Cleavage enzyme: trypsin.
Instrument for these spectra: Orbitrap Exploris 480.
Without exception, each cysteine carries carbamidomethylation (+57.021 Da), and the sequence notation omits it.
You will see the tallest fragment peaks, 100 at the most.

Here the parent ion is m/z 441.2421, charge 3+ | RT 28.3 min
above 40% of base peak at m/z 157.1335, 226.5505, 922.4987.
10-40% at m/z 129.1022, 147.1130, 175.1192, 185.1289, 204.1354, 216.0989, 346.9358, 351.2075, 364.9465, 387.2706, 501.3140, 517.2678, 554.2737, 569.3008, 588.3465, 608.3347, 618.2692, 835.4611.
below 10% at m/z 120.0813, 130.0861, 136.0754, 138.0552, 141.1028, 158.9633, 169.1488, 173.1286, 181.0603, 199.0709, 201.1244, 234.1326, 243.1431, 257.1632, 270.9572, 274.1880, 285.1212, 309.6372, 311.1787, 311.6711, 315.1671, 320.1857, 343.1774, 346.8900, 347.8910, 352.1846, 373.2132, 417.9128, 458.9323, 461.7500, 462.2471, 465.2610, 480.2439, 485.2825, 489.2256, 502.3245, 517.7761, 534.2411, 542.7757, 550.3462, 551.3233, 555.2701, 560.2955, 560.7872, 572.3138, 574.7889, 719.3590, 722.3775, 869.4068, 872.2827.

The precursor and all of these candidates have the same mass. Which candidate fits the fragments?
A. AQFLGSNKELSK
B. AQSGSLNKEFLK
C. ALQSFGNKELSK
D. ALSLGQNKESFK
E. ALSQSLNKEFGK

E.

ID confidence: 0.99
Fragment assignments: 147.1130 [y1], 204.1354 [y2], 351.2075 [y3], 480.2439 [y4], 608.3347 [y5], 722.3775 [y6], 835.4611 [y7], 922.4987 [y8], 461.7500 [y8++], 569.3008 [y10++], 185.1289 [b2], 129.1022 [y1-H2O], 130.0861 [y1-NH3], 517.2678 [y9-NH3++], 560.2955 [y10-H2O++], 560.7872 [y10-NH3++], 157.1335 [a2], 315.1671 [internal SLN], 120.0813 [imm F], 462.2471 [y8++ M+1]